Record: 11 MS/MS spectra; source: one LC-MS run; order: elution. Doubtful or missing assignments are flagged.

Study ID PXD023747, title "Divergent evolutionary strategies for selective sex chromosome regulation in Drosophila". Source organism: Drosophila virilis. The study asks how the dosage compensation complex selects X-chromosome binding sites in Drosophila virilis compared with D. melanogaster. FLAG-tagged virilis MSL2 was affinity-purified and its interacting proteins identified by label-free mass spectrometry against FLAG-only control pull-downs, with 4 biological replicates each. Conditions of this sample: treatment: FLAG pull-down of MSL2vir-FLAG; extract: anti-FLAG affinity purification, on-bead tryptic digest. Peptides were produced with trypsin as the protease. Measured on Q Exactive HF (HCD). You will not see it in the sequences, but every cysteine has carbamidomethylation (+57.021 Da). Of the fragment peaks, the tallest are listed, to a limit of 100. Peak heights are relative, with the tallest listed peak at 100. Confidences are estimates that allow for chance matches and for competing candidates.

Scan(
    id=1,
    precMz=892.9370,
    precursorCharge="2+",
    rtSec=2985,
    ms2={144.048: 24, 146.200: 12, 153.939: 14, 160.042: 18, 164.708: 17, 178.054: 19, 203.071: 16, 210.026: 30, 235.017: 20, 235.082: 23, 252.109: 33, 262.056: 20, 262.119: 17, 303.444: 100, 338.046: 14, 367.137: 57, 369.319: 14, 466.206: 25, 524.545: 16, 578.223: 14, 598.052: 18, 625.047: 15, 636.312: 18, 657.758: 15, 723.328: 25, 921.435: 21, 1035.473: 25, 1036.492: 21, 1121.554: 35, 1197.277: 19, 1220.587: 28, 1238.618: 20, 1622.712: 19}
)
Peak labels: 723.328 [y6] | 921.435 [y8] | 1035.473 [y9] | 252.109 [b2] | 367.137 [b3] | 466.206 [b4] | 636.312 [b6] | 235.082 [b2-NH3]
Leading candidate: NHDVVAINPTPDSNYK picked at isotope +1 (0.90)
Modifications: none
From protein: CAF17 C-terminal domain-containing protein (Dvir\GJ23197, B4M005)
Location: 191-206
Species: Drosophila virilis

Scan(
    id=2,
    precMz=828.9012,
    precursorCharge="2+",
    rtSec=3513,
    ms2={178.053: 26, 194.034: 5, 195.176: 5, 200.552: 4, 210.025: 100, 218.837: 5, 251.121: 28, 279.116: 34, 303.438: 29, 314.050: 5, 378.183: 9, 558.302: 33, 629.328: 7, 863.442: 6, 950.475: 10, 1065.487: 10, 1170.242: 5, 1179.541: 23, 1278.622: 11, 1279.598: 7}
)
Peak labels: 558.302 [y5] | 629.328 [y6] | 863.442 [y8] | 950.475 [y9] | 1065.487 [y10] | 1179.541 [y11] | 1278.622 [y12] | 279.116 [b2] | 378.183 [b3] | 251.121 [a2]
Leading candidate: MFVVNDSSFAPGTQR picked at isotope +1 (0.99)
Modifications: none
From protein: Uncharacterized protein, isoform C (Dvir\GJ20060, A0A0Q9W5W0)
Location: 75-89
Species: Drosophila virilis

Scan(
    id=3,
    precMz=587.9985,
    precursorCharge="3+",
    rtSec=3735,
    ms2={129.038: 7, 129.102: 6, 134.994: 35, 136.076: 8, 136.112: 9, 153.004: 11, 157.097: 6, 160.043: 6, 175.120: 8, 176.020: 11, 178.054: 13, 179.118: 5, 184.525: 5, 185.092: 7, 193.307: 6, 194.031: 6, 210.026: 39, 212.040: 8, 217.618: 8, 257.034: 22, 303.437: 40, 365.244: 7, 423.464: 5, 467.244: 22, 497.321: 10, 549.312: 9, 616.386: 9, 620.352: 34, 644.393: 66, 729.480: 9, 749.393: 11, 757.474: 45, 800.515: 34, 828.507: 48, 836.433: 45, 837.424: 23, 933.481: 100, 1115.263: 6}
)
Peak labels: 175.120 [y1] | 549.312 [y4] | 620.352 [y5] | 749.393 [y6] | 836.433 [y7] | 933.481 [y8] | 467.244 [y8^2+] | 497.321 [b5] | 644.393 [b6] | 757.474 [b7] | 828.507 [b8] | 729.480 [a7] | 800.515 [a8] | 157.097 [internal PS-CO] | 185.092 [internal PS]
Leading candidate: GRAVLFLAPSEAQFVR picked at isotope +1 (0.99)
Modifications: none
From protein: ATP-dependent RNA helicase (Dvir\GJ19298, B4M1G4)
Location: 690-705
Species: Drosophila virilis

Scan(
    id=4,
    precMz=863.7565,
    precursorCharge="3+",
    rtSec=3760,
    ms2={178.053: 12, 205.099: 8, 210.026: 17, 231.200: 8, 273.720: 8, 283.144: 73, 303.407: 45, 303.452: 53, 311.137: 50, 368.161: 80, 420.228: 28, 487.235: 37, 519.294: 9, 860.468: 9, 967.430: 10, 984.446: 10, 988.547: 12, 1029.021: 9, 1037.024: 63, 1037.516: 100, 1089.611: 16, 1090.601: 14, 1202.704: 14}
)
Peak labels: 420.228 [y3] | 519.294 [y4] | 860.468 [y7] | 988.547 [y8] | 1089.611 [y9] | 1202.704 [y10] | 1037.024 [y18^2+] | 311.137 [b2] | 368.161 [b3] | 283.144 [a2] | 205.099 [internal FG]
Leading candidate: YFGFPSNDNDEVITKQNVVCIK picked at isotope +2 (0.85)
Modifications: only the fixed ones

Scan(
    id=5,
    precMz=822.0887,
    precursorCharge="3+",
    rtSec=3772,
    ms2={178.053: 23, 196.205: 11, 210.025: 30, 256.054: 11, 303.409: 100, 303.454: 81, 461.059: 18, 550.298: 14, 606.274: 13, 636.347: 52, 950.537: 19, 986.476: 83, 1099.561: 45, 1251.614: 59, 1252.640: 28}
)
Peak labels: 636.347 [y5] | 1251.614 [y10] | 986.476 [b9] | 1099.561 [b10] | 1252.640 [b12-NH3]
Leading candidate: RMGQVVEADILGDEWKGYQLR picked at isotope +1 (0.90)
Modifications: none
From protein: 40S ribosomal protein S6 (Dvir\GJ15976, B4MAT3)
Location: 31-51
Species: Drosophila virilis

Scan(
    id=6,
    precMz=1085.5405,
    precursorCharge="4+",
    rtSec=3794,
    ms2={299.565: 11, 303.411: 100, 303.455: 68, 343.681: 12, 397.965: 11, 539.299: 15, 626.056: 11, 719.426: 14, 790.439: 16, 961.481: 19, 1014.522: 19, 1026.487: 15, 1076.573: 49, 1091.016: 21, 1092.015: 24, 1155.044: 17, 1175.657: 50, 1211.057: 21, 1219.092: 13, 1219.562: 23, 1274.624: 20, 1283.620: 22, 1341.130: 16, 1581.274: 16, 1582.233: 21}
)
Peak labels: 790.439 [y6] | 1091.016 [y19^2+] | 1155.044 [y20^2+] | 1219.092 [y21^2+] | 1581.274 [y27^2+] | 719.426 [b6] | 1076.573 [b9] | 1175.657 [b10] | 1014.522 [b17^2+]
Leading candidate: RHAQLLLEDVPEEQLQQQMESSEPVVTSQTDTRMNLR picked at isotope +3 (0.55)

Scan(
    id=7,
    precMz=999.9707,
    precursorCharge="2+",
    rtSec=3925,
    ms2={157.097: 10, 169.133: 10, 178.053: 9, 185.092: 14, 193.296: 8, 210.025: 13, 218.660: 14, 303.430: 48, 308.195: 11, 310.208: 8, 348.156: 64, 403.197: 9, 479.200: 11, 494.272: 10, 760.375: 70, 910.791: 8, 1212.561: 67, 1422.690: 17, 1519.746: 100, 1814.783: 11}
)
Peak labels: 494.272 [y4] | 1212.561 [y10] | 1422.690 [y12] | 1519.746 [y13] | 760.375 [y13^2+] | 185.092 [b2] | 348.156 [b3] | 479.200 [b4] | 157.097 [a2] | 308.195 [internal PPI]
Leading candidate: SPYMPPIPYEDVDVYGR picked at isotope +1 (0.90)
Modifications: none
From protein: C3H1-type domain-containing protein (Dvir\GJ14740, B4MEN3)
Location: 677-693
Species: Drosophila virilis

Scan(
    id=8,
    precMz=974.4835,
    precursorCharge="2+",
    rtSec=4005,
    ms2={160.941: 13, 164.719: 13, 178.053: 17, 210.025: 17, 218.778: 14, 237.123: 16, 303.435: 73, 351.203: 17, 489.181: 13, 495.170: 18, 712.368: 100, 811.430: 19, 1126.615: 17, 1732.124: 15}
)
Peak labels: 351.203 [y3] | 712.368 [y6] | 811.430 [y7] | 495.170 [b4] | 237.123 [a2]
Leading candidate: TYDDVLDKWVPTYGFK picked at isotope +1 (0.90)
Modifications: none
From protein: Ribosome biogenesis regulatory protein (Dvir\GJ12069, B4LH49)
Location: 128-143
Species: Drosophila virilis

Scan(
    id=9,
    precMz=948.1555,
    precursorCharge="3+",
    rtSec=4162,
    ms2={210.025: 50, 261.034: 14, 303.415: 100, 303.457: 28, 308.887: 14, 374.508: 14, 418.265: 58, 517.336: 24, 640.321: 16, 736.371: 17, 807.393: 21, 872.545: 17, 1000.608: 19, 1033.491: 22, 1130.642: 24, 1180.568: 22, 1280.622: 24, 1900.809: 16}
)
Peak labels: 418.265 [y4] | 517.336 [y5] | 872.545 [y8] | 1000.608 [y9] | 736.371 [b7] | 807.393 [b8] | 1033.491 [b10] | 1180.568 [b11] | 640.321 [b12^2+]
Leading candidate: TSPIHAEAPEFVDMSVEQEILVTGIK picked at isotope +2 (0.90)
Modifications: none

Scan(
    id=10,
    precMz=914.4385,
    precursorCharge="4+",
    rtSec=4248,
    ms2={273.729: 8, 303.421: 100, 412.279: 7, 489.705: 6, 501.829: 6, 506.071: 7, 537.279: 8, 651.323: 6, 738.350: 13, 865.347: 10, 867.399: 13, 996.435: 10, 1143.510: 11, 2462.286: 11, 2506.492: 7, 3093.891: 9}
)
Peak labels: 537.279 [y5] | 651.323 [y6] | 738.350 [y7] | 867.399 [y8] | 996.435 [y9] | 1143.510 [y10]
Leading candidate: NMPKPEGTTLSELVEQKIAEADEFEESNFGTGR picked at isotope +1 (0.55)

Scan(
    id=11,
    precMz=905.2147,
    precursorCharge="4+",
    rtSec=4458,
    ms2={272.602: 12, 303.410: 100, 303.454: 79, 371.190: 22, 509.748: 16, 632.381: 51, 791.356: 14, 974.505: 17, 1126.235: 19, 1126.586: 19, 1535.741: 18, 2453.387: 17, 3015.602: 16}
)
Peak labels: 632.381 [y5] | 1535.741 [y12] | 371.190 [b3]
Leading candidate: IQELNSGIGELRQLLSCAVCCQLLNDPYKPK picked at isotope +1 (0.55)